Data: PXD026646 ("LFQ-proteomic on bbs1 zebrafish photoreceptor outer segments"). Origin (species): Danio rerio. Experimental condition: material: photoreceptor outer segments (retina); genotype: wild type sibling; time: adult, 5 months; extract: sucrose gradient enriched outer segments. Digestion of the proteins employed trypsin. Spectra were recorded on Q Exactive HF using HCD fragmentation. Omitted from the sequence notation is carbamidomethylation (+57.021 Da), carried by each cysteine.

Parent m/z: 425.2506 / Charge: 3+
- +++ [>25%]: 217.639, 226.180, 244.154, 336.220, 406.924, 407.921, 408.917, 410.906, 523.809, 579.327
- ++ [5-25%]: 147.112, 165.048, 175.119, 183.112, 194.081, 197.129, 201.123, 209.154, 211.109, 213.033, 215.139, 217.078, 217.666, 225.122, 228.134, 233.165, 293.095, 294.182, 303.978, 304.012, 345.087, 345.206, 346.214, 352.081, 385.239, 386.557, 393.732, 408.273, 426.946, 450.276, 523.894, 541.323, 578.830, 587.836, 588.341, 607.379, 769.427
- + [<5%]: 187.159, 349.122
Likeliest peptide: VQFLDLNLRR
How sure: 0.99
Not ruled out: nothing close
Modifications: none
Formula: C57H96N18O15
Monoisotopic mass: 1272.7303 Da
Mass error: -0.2 ppm
Explained intensity: 34%
From protein: Guanine nucleotide-binding protein (G protein), alpha transducing activity polypeptide 1 (gnat1, Q90WX6)
Taxon: Danio rerio
Order not fixed by the main ion series: L6-R9
Ion assignments: 175.12 y(1) | 211.11 b(2)-NH3 | 228.13 b(2) | 336.22 y(5)^2 | 393.73 y(6)^2 | 450.28 y(7)^2 | 523.81 y(8)^2 | 541.32 y(4)-NH3 | 578.83 y(9)-H2O^2 | 579.33 y(9)-NH3^2 | 587.84 y(9)^2 | 769.43 y(6)-NH3